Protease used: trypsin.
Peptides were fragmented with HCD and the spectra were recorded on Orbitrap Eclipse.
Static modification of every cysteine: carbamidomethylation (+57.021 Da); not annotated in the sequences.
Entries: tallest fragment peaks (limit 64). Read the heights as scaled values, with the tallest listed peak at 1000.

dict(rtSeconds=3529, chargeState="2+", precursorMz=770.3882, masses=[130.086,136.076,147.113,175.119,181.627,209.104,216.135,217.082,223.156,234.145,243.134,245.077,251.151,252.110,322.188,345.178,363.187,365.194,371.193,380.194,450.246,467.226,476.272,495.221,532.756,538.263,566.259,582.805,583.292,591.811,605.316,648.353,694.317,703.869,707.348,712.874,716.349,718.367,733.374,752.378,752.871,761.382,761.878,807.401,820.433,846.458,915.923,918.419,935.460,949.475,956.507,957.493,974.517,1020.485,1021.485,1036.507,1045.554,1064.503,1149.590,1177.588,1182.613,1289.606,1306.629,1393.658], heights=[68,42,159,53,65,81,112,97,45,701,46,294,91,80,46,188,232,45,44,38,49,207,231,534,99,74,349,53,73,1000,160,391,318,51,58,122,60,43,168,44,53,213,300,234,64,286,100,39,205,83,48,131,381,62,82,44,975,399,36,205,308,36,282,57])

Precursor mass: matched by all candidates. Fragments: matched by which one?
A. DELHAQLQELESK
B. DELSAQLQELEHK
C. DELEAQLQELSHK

(A)
For the b and y ions, the match counts are 24 for A, 7 for B and 8 for C.

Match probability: 0.99
Peaks accounted for:
- y10(2+), 591.811
- y9, 1045.554
- y2, 234.145
- b4, 495.221
- b9, 1064.503
- y11(2+), 648.353
- y8, 974.517
- b5, 566.259
- b6, 694.317
- y10, 1182.613
- parent-17(2+), 761.878
- b2, 245.077
- y7, 846.458
- b11, 1306.629
- b7, 807.401
- y3, 363.187
- y4, 476.272
- parent-18(2+), 761.382
- a4, 467.226
- b10, 1177.588
- b8, 935.460
- y3-18, 345.178
- y6, 733.374
- y5, 605.316
- y1, 147.113
- y8-17, 957.493
- y12(2+), 712.874
- y2-18, 216.135
- b9(2+), 532.756
- a2, 217.082
- internal LH, 251.151
- internal HA, 209.104
- a5, 538.263
- y10-17(2+), 583.292
- y1-17, 130.086
- y6-17, 716.349
- b12, 1393.658
- y10-18(2+), 582.805
- y12-18(2+), 703.869
- internal LHAQ, 450.246
- y8-18, 956.507
- internal EL, 243.134
- internal LHA, 322.188
- internal LH-28, 223.156
- a9, 1036.507
- internal LQE, 371.193
- internal ELH, 380.194
- b11-17, 1289.606
- a10, 1149.590